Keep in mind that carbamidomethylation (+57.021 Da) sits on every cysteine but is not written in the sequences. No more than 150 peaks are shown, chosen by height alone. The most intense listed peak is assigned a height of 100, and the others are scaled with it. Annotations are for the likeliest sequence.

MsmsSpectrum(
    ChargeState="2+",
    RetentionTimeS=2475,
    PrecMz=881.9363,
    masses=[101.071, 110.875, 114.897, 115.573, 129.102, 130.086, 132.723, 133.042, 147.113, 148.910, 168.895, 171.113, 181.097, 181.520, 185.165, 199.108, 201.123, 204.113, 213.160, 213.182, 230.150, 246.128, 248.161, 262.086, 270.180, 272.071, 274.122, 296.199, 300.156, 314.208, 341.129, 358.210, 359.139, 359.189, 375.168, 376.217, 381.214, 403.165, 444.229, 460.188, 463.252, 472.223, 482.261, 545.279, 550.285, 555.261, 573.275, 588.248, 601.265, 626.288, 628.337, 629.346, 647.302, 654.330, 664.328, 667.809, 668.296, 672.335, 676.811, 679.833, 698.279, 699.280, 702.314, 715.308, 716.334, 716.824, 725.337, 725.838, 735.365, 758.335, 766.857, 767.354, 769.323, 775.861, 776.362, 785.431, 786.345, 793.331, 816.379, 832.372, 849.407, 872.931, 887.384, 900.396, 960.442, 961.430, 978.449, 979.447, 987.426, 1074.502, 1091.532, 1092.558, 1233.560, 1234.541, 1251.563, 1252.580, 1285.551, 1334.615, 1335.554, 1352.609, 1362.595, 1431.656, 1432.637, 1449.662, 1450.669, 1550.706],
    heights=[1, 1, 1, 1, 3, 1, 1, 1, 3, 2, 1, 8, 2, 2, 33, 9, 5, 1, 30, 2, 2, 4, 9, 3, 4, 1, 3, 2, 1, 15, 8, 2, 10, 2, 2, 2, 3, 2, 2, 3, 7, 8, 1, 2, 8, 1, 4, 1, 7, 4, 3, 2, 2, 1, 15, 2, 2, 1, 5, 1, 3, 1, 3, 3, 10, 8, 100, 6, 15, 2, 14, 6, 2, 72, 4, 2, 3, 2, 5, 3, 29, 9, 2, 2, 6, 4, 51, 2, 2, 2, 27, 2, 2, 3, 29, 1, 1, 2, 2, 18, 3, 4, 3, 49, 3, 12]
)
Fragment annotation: 725.337 [y13^2], 775.861 [y14^2], 978.449 [y9], 1449.662 [y13], 185.165 [a2], 213.160 [b2], 849.407 [y8], 1251.563 [y11], 1091.532 [y10], 1352.609 [y12], 664.328 [y6], 735.365 [y7], 314.208 [b3], 766.857 [y14-H2O^2], 1550.706 [y14], 359.139 [internal-PTC], 716.334 [y13-H2O^2], 199.108 [internal-TP], 248.161 [y2], 872.931 [parent-H2O^2], 171.113 [internal-TP-CO], 550.285 [y5], 716.824 [y13-NH3^2], 341.129 [internal-PTC-H2O], 472.223 [internal-PTCI], 463.252 [y4], 601.265 [internal-PTCIE], 767.354 [y14-H2O^2 M+1], 960.442 [y9-H2O], 725.838 [y13^2 M+1], 676.811 [y12^2], 201.123 [internal-VT], 1431.656 [y13-H2O], 776.362 [y14^2 M+1], 961.430 [y9-NH3], 246.128 [internal-CI-CO], 626.288 [y11^2], 262.086 [internal-TC], 460.188 [internal-TPTC], 1234.541 [y11-NH3], 1450.669 [y13 M+1], 832.372 [y8-NH3], 715.308 [internal-PTCIEN], 1432.637 [y13-NH3], 129.102 [y1-H2O], 274.122 [internal-CI], 147.113 [y1], 376.217 [y3], 403.165 [internal-CIE], 668.296 [y12-NH3^2], 181.097 [internal-TP-H2O], 1233.560 [y11-H2O], 1334.615 [y12-H2O], 979.447 [y9 M+1], 1074.502 [y10-NH3], 375.168 [internal-TCI], 667.809 [y12-H2O^2], 358.210 [y3-H2O], 647.302 [y6-NH3], 359.189 [y3-NH3], 230.150 [y2-H2O], 296.199 [b3-H2O], 785.431 [b7], 300.156 [internal-TPT], 672.335 [b6], 654.330 [b6-H2O], 130.086 [y1-NH3], 133.042 [C(cam) immonium], 101.071 [Q immonium]
Candidate: IVTPTCIENANSSQTK
Confidence in the match: firm, 99%
Competing matches: -
Modified residues: only the fixed ones | Matched intensity: 91% | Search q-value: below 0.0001 | Source protein: Polyamine N-acetyltransferase 1 (KIW84_072501, A0A9D4VMG0) | Protein positions: 600-615

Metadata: Biological source: Lathyrus oleraceus. Conditions of this sample: material: chloroplast membrane fraction; extract: sucrose gradient membrane fraction, in-gel tryptic digest. The sample was digested using trypsin. Note that the instrument was Orbitrap Eclipse.